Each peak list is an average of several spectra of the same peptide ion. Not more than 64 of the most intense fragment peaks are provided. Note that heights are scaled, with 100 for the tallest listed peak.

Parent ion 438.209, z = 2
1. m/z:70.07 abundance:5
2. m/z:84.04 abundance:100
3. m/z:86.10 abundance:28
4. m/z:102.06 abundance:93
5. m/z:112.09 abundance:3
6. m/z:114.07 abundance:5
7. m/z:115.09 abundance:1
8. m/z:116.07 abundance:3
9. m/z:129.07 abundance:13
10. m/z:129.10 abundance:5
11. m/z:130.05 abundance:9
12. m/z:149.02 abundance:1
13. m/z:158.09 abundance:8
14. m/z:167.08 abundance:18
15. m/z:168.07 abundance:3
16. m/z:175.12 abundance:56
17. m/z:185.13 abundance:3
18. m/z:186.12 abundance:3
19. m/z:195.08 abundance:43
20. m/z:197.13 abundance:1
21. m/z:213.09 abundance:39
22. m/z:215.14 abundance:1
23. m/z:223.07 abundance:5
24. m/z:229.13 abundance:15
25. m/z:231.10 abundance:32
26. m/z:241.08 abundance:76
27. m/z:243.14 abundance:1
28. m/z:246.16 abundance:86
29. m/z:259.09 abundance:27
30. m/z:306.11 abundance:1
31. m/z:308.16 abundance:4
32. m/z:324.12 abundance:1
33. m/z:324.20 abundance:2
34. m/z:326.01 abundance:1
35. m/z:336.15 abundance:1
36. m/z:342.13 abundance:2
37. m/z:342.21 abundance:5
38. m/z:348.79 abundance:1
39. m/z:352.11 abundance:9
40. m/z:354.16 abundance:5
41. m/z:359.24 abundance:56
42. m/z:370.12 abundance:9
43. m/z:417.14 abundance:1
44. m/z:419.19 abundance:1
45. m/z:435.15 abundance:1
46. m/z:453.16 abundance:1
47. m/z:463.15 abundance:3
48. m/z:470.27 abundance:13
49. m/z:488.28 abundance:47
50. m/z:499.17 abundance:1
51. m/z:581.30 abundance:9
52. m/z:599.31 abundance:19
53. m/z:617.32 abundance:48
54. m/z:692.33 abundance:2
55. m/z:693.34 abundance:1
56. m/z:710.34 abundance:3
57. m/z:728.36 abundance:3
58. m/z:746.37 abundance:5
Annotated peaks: y1 +R (175.12), y2 +A (246.16), y3 +L (359.24), y4 +E (488.28), y5 +E (617.32), y6 +E (746.37), b2 +EE (259.09), y1-NH3 (158.09), y2-NH3 (229.13), y3-NH3 (342.21), y4-H2O (470.27), y5-H2O (599.31), y6-H2O (728.36), b2-H2O (241.08), b3-H2O (370.12), b4-H2O (499.17), a1 (102.06), a2 (231.10), LA internal (185.13), EL-CO internal (215.14), EL internal (243.14), imm. E-H2O (84.04), imm. L/I (86.10), imm. R-NH3 (112.09)
What it could be:
#1 EEEELAR | possible, 50%
#2 EEEEIAR | possible, 50%
The I/L forms fit the peaks equally well.

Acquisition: Species of origin: Mus musculus. Fragmentation | HCD.